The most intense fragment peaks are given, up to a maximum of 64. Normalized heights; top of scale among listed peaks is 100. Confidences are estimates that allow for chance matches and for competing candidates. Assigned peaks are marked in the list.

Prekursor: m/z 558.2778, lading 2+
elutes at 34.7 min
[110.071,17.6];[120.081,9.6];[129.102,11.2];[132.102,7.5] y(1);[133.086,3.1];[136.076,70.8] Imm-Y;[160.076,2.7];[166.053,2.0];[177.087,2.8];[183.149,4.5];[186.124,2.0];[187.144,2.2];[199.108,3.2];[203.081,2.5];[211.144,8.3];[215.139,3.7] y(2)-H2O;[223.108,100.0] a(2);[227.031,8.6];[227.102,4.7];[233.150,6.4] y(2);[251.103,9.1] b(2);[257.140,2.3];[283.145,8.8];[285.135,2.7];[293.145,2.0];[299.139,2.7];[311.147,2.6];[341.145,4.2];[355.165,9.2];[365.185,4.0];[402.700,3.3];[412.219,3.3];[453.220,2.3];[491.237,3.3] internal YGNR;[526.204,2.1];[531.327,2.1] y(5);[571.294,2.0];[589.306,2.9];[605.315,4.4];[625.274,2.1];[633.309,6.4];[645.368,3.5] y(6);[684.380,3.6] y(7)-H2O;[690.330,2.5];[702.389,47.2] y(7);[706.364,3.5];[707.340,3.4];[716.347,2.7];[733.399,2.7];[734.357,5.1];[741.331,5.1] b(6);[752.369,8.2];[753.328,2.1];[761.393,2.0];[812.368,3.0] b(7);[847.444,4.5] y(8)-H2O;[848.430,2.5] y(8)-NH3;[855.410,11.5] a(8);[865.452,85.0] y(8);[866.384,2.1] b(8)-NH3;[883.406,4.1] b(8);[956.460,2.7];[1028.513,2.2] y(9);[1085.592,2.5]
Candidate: SYYGNRAATL - 0.99
Formula: C49H74N14O16 | Error: +0.3 ppm | Source protein: DnaJ homolog subfamily C member 7 (DNAJC7, Q99615) | Protein positions: 63-72 | Organism: Homo sapiens | Order not fixed by the main ion series: none

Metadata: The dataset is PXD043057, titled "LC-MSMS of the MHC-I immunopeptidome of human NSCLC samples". The sample analysed here came from Homo sapiens. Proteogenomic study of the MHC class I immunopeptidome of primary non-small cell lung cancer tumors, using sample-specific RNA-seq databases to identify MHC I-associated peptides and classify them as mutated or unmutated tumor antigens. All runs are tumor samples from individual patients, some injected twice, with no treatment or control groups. A protease was not used on the sample before the peptides were measured. MS used: orbitrap.